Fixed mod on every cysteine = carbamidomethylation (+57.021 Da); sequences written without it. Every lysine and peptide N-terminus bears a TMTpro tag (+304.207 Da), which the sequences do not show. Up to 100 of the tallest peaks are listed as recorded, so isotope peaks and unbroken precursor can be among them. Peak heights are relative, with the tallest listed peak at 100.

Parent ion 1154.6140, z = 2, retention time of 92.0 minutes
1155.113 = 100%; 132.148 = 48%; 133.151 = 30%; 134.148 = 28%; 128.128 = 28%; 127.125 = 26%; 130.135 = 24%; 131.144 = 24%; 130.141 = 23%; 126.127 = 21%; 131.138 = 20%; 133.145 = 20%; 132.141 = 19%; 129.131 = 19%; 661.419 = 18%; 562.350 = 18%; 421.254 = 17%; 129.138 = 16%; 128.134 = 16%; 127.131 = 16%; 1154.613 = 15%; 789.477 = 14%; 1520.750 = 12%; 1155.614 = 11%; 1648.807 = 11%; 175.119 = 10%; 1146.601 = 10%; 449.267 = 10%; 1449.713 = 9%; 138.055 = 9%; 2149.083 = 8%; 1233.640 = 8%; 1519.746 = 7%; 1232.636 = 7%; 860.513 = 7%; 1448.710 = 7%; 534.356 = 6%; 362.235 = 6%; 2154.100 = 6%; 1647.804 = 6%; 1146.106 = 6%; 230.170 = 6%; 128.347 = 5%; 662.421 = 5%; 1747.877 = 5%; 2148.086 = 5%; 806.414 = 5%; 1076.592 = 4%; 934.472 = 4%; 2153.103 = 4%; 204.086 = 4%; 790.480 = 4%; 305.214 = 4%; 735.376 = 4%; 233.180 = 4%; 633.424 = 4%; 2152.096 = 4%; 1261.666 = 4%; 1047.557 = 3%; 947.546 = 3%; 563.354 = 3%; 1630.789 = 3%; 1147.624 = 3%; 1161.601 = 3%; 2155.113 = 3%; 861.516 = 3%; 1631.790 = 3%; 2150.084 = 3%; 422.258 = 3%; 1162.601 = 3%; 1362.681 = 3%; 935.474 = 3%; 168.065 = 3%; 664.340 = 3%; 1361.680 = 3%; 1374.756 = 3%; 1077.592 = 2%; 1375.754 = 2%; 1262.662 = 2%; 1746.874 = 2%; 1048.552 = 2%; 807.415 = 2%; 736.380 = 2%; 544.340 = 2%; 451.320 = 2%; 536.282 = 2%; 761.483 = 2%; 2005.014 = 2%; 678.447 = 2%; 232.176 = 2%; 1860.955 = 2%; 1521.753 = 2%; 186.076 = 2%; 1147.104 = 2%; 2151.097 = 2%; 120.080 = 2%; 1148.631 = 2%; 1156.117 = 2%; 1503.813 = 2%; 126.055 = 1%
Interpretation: GSLVQASEANLQAAQDFVR, 99%
Monoisotopic mass: 2307.2144 Da; Precursor mass error: -0.4 ppm; Bond coverage: 17 of 18; Organism: Homo sapiens; Residues whose order the peaks leave open: F17-V18
Identified fragments: 120.080 [imm(F)]; 126.127 [reporter]; 127.125 [reporter]; 127.131 [reporter]; 128.128 [reporter]; 128.134 [reporter]; 129.131 [reporter]; 129.138 [reporter]; 130.135 [reporter]; 130.141 [reporter]; 131.138 [reporter]; 131.144 [reporter]; 132.141 [reporter]; 132.148 [reporter]; 133.145 [reporter]; 133.151 [reporter]; 134.148 [reporter]; 175.119 [y(1)]; 305.214 [whole tag]; 362.235 [b(1)]; 421.254 [y(3)]; 422.258 [y(3) 13C]; 449.267 [b(2)]; 534.356 [a(3)]; 536.282 [y(4)]; 544.340 [b(3)-H2O]; 562.350 [b(3)]; 563.354 [b(3) 13C]; 633.424 [a(4)]; 661.419 [b(4)]; 662.421 [b(4) 13C]; 664.340 [y(5)]; 735.376 [y(6)]; 736.380 [y(6) 13C]; 761.483 [a(5)]; 789.477 [b(5)]; 790.480 [b(5) 13C]; 806.414 [y(7)]; 807.415 [y(7) 13C]; 860.513 [b(6)]; 861.516 [b(6) 13C]; 934.472 [y(8)]; 935.474 [y(8) 13C]; 947.546 [b(7)]; 1047.557 [y(9)]; 1048.552 [y(9) 13C]; 1076.592 [b(8)]; 1077.592 [b(8) 13C]; 1146.106 [p-NH3²⁺]; 1146.601 [p-NH3²⁺ 13C]; 1147.104 [p-NH3²⁺ 13C2]; 1147.624 [b(9)]; 1148.631 [b(9) 13C]; 1154.613 [p²⁺]; 1161.601 [y(10)]; 1162.601 [y(10) 13C]; 1232.636 [y(11)]; 1233.640 [y(11) 13C]; 1261.666 [b(10)]; 1262.662 [b(10) 13C]; 1361.680 [y(12)]; 1362.681 [y(12) 13C]; 1374.756 [b(11)]; 1375.754 [b(11) 13C]; 1448.710 [y(13)]; 1449.713 [y(13) 13C]; 1519.746 [y(14)]; 1520.750 [y(14) 13C]; 1521.753 [y(14) 13C2]; 1630.789 [y(15)-NH3]; 1631.790 [y(15)-NH3 13C]; 1647.804 [y(15)]; 1746.874 [y(16)]

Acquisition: Species of origin: Homo sapiens. The protease here was trypsin. Run on Orbitrap Exploris 480, fragmented with HCD.